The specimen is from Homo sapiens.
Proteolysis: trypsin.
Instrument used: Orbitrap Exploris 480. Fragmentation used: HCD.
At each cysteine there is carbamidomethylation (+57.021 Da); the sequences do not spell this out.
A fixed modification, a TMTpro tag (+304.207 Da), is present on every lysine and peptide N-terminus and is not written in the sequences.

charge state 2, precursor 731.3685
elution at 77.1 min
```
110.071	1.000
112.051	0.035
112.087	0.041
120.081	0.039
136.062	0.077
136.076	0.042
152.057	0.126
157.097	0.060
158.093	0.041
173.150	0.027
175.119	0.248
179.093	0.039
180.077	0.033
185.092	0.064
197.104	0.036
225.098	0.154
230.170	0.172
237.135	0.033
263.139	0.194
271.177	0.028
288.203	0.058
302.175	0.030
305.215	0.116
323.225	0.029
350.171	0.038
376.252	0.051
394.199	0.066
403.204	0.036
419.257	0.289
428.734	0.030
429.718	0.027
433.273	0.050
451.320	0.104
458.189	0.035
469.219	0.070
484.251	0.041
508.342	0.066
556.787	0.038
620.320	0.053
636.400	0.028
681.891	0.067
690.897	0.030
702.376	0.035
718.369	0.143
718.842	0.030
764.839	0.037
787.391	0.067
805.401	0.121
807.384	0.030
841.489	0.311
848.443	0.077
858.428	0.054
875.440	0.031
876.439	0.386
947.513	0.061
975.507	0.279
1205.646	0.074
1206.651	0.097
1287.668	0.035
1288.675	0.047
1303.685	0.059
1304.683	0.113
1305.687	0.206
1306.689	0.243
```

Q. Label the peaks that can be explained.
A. 110.071 [immonium H], 120.081 [immonium F], 157.097 [int(PS-CO)], 185.092 [int(PS)], 197.104 [int(HS-CO)], 225.098 [int(HS)], 237.135 [int(VH)], 263.139 [y2], 305.215 [whole tag], 350.171 [y3], 419.257 [b1], 458.189 [int(PSDSA)], 469.219 [y4-H2O], 556.787 [b8²⁺], 718.369 [b4], 787.391 [b5-H2O], 805.401 [b5], 848.443 [a6], 858.428 [b6-H2O], 876.439 [b6], 947.513 [a7], 975.507 [b7]

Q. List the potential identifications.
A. NPSDSAVHSPF (prob. 0.99)

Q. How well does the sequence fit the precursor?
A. The calculated m/z equals 731.3683; accordingly, the error equals +0.3 ppm.

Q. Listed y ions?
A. y2 and y3.